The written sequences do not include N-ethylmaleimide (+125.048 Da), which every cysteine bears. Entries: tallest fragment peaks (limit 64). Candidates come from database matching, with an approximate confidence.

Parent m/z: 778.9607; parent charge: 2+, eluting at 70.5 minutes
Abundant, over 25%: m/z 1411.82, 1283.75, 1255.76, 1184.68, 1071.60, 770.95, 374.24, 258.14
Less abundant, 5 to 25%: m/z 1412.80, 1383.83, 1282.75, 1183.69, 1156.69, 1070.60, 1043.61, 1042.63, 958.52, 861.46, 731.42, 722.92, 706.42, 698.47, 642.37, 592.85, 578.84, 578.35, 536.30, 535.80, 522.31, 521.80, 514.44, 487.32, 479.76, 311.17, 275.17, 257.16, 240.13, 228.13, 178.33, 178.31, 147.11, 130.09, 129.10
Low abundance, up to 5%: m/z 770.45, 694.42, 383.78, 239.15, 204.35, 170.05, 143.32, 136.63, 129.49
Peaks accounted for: y1-H2O+ 129.10, y1-NH3+ 130.09, y1+ 147.11, b3+ 228.13, y2-H2O+ 257.16, y2-NH3+ 258.14, y2+ 275.17, b4-H2O+ 311.17, y3+ 374.24, y4+ 487.32, b10++ 535.80, b7+ 731.42, p-NH3++ 770.45, b10+ 1070.60, b11+ 1183.69, b12+ 1282.75
Call: LGGTVFREPIIVQK (0.90)
Mods: none; Mass error: -1.1 ppm; Share of listed intensity explained: 32%; Measured neutral mass: 1555.907 Da; Termini: one end was not made by the enzyme; Residues whose order the peaks leave open: L1-G3, T4-R7, E8-I10

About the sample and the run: The study's record names Yarrowia lipolytica and Rhodotorula toruloides. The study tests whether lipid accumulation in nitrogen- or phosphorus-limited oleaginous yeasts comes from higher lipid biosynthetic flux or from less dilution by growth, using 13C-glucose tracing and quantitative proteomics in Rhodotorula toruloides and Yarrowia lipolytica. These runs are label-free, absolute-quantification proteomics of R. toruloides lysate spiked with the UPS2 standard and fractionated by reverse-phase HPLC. Conditions of this sample: strain: IFO0880; material: cells; method: label-free data-dependent acquisition, Orbitrap Fusion Lumos. The peptides result from digestion with trypsin. Dissociation method: HCD.